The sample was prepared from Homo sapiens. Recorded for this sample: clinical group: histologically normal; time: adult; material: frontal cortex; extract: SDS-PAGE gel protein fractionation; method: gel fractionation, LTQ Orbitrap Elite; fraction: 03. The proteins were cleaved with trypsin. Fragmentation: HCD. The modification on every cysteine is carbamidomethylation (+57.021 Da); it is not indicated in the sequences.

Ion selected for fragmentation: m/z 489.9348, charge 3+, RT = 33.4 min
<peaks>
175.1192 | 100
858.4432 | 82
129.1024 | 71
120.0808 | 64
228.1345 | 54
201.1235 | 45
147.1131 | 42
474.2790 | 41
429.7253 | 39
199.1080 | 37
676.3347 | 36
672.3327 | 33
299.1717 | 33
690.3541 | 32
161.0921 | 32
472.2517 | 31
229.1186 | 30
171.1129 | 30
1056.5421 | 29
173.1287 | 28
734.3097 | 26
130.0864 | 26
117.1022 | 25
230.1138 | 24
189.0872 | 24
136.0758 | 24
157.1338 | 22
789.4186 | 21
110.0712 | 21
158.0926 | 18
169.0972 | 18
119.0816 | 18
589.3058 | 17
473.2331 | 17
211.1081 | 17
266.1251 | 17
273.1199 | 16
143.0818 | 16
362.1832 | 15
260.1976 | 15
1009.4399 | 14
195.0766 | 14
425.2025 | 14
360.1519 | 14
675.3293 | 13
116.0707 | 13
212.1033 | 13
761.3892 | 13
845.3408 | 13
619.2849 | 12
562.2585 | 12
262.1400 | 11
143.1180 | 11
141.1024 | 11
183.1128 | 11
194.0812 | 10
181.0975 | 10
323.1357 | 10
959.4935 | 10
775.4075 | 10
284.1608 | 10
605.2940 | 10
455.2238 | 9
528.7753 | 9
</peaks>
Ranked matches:
#1 VQALPTPATN(deam)GNRK (0.99)
Formula: C62H106N20O21 | Error: -1.1 ppm | Taxon: Homo sapiens | Residues whose order the peaks leave open: V1-Q2, G11-R13
Marked peaks: y1-H2O (129.10), y1-NH3 (130.09), y1 (147.11), b2-NH3 (211.11), b2 (228.13), b3 (299.17), y8++ (429.73), y4 (474.28), y10++ (528.78), y5 (589.31), y6 (690.35), y7 (761.39), y8 (858.44), y9 (959.49), y10 (1056.54)